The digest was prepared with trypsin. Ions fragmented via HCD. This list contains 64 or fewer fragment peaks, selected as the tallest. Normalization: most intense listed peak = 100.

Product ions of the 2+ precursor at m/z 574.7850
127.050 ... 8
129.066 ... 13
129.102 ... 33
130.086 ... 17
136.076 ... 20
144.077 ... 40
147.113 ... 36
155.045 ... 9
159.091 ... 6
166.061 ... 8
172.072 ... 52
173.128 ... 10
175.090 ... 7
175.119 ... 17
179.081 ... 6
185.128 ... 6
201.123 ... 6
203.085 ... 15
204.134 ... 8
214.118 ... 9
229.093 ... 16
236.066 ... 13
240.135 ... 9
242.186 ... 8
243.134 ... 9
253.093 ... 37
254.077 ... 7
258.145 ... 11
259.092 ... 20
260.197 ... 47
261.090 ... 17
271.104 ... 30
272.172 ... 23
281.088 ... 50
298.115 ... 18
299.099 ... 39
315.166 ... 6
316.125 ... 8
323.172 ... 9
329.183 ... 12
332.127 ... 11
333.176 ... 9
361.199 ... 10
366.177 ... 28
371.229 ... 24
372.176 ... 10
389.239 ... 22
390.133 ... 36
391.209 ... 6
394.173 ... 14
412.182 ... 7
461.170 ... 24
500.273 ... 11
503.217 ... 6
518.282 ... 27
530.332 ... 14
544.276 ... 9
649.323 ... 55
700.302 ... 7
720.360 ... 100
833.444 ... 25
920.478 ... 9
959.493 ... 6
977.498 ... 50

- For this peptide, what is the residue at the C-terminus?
  Lysine (K)

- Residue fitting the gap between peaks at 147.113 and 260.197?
  Gap 113.084: leucine or isoleucine (L/I), residue mass 113.084.

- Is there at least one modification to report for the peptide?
  The answer is yes: carbamylation on the N-terminus.

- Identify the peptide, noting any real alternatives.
  (carb)-QGSLAMEELK
Probability: 99%
Not ruled out: n/a

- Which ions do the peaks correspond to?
  129.102: y1-18 | 130.086: y1-17 | 144.077: a1 | 147.113: y1 | 172.072: b1 | 173.128: int. SL-28 | 175.090: int. AM-28 | 185.128: int. LA | 201.123: int. SL | 203.085: int. AM | 229.093: b2 | 240.135: int. GSL-18 | 242.186: y2-18 | 243.134: int. EL | 258.145: int. GSL | 259.092: int. EE | 260.197: y2 | 261.090: int. ME | 298.115: b3-18 | 299.099: b3-17 | 316.125: b3 | 329.183: int. GSLA | 332.127: int. AME | 371.229: y3-18 | 372.176: int. EEL | 389.239: y3 | 390.133: int. MEE | 412.182: b4-17 | 461.170: int. AMEE | 500.273: y4-18 | 503.217: int. MEEL | 518.282: y4 | 649.323: y5 | 720.360: y6 | 833.444: y7 | 920.478: y8 | 959.493: y9-18 | 977.498: y9

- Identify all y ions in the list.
  y1, y2, y3, y4, y5, y6, y7, y8 and y9.

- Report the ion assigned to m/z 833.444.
  Ion y7 is the peak at m/z 833.444: the last 7 residues (LAMEELK), charge 1+.